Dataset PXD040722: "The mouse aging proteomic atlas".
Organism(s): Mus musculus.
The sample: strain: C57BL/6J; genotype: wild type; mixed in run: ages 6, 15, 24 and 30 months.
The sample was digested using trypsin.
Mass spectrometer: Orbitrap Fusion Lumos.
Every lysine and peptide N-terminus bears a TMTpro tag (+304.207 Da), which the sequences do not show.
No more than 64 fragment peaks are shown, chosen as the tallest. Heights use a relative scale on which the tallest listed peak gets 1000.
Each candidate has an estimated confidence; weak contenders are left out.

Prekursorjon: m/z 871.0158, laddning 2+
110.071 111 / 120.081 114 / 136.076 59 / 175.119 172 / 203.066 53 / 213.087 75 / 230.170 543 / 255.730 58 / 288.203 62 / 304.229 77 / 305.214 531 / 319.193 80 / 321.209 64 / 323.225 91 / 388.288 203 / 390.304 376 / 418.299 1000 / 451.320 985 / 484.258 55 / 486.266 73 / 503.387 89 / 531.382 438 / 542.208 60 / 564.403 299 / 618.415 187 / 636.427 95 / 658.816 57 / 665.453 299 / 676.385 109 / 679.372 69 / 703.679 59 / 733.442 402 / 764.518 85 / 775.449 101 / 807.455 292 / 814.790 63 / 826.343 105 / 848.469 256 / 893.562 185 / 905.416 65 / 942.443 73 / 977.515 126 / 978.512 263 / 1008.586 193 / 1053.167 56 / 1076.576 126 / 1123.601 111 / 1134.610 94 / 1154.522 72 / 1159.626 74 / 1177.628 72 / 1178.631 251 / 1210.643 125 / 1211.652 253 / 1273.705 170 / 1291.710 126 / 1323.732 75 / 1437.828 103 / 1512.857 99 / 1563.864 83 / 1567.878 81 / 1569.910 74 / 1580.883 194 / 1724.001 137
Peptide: LLSN[Deamidated]DEVTIK (almost certain)
Modified residues: deamidation on N4; Monoisotopic mass: 1740.0166 Da; Precursor mass error: +0.2 ppm; Protein: TFG protein (Tfg, Q9Z1A1); Protein positions: 48-57; Protein's organism: Mus musculus
Fragment matches: b1 at 418.30, y1 at 451.32, whole tag at 305.21, b2 at 531.38, b4 at 733.44, a1 at 390.30, y3 at 665.45, y2 at 564.40, b5 at 848.47, y6 at 1008.59, b3 at 618.42, y5 at 893.56, b7 at 1076.58, b6 at 977.52, y8 at 1210.64, a2 at 503.39, y4 at 764.52, y9 at 1323.73, b8-H2O at 1159.63, b8 at 1177.63, int. SN[Deamidated] at 203.07